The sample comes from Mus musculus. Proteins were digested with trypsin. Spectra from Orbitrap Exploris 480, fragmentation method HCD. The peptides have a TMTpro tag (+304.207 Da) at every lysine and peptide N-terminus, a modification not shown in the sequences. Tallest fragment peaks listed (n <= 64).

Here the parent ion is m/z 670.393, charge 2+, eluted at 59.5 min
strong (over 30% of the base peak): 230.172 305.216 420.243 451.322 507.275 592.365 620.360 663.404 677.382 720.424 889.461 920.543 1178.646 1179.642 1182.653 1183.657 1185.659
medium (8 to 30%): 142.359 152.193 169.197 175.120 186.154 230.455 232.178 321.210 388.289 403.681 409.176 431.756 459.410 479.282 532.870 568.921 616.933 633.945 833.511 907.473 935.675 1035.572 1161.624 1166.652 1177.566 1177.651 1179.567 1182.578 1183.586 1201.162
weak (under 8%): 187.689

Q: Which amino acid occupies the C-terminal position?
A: Lysine, K.

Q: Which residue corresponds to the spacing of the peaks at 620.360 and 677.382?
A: The distance between the peaks is 57.022, which fits the residue mass of glycine (G), 57.021.

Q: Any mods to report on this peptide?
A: No, there is none to report.

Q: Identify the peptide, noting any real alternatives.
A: DSLGPDK (confidence 99%)

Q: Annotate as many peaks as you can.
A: y1 (451.322); y4 (720.424); b1 (420.243); y3 (663.404); b2 (507.275); b6 (889.461); b3 (620.360); y6 (920.543); b4 (677.382); intact tag (305.216); a3 (592.365); y5 (833.511); a2 (479.282)

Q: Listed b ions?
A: b1, b2, b3, b4 and b6.

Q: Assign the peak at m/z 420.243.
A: Ion: b1. m/z: 420.243. Corresponds to the first residue (D), charge 1+.

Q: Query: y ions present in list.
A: y1, y3, y4, y5 and y6.

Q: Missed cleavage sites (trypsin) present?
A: There are none.